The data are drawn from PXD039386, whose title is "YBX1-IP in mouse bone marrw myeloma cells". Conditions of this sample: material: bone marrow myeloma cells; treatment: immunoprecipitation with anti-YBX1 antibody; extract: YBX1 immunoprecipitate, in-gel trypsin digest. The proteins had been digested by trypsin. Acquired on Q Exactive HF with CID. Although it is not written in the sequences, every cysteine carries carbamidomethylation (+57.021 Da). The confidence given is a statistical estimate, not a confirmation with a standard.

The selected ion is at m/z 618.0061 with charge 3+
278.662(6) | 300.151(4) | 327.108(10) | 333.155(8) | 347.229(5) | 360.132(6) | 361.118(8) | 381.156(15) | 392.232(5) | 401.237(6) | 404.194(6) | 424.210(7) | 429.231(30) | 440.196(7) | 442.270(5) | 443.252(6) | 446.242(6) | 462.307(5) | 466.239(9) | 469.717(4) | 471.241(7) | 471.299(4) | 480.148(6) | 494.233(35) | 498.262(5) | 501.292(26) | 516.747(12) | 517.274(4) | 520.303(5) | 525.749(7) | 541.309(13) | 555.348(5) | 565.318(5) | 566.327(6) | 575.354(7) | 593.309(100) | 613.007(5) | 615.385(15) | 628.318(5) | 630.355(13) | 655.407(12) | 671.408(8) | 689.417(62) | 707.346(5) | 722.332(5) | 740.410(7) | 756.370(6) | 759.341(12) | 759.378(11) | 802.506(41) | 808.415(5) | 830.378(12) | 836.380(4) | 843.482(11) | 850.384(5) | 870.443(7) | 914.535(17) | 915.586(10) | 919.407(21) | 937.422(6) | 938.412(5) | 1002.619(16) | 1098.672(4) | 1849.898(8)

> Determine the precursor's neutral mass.
1850.996 Da, the result of (m/z minus 1.00728) times 3.

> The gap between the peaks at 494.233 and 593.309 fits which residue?
That is a gap of 99.076, so it matches valine (V) (residue mass 99.068).

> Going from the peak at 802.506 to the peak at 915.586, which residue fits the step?
The gap amounts to 113.080; the matching residue is leucine or isoleucine (L/I) at residue mass 113.084.

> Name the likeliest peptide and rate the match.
{"NHEIVPCSLIASIASLK": 0.99}

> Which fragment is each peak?
593.31 [b_5]; 689.42 [y_7]; 802.51 [y_8]; 494.23 [b_4]; 919.41 [b_8-H2O]; 1002.62 [y_10]; 381.16 [b_3]; 630.36 [y_12++]; 516.75 [b_9-H2O++]; 915.59 [y_9]; 466.24 [a_4]; 671.41 [y_7-H2O]; 525.75 [b_9++]; 401.24 [y_4-NH3]; 937.42 [b_8]; 347.23 [y_3]; 850.38 [b_7]

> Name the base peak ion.
At m/z 593.309: b_5, corresponding to the first 5 residues (NHEIV), charge 1+.

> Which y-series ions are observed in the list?
y3, y7, y8, y9, y10 and y12.

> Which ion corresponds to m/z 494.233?
The ion at m/z 494.233 is b_4, corresponding to the first 4 residues (NHEI), charge 1+.